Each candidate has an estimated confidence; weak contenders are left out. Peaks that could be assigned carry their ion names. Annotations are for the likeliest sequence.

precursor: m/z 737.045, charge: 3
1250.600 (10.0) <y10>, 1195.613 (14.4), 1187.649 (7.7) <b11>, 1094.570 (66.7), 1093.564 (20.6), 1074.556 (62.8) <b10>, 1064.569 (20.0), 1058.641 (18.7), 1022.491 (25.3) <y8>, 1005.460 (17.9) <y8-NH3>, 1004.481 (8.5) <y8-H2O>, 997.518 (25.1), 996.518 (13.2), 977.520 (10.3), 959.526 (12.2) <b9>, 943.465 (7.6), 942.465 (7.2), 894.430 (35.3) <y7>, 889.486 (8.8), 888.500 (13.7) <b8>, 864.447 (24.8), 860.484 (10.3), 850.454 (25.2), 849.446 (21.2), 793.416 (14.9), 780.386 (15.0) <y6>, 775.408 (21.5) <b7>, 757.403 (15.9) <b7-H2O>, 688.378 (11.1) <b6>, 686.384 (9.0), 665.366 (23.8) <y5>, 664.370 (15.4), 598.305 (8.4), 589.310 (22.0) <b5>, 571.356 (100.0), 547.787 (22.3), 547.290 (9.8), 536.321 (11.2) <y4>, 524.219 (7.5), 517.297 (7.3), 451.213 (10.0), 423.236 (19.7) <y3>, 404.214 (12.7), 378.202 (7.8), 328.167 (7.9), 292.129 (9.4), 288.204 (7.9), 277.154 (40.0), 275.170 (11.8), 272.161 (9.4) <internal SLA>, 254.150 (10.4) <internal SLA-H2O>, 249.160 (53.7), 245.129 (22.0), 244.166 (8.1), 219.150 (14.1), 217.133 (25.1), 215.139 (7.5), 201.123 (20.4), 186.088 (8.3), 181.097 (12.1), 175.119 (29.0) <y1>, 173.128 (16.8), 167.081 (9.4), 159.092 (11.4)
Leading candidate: GRVFEVSLADLQNDEITFR
Chance of being right: 0.99
Competing matches: nothing close
Chemical formula: C97H153N27O32
Calculated mass: 2208.1175 Da
Explained intensity: 32%
Bond coverage: 13 of 18
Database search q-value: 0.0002
Protein match: Small ribosomal subunit protein eS1 (DPMN_115966, A0A9D4KNV9)
Position in protein: 64-82
Organism: Dreissena polymorpha
Observed mass: 2208.113 Da

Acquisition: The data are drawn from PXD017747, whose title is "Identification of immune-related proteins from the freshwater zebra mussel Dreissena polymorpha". The sample derives from Dreissena polymorpha. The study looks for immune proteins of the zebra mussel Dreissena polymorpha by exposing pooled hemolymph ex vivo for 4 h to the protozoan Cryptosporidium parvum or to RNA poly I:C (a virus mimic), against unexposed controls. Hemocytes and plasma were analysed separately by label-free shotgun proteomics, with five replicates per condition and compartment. Protease for the digest: trypsin. Measured on Q Exactive HF.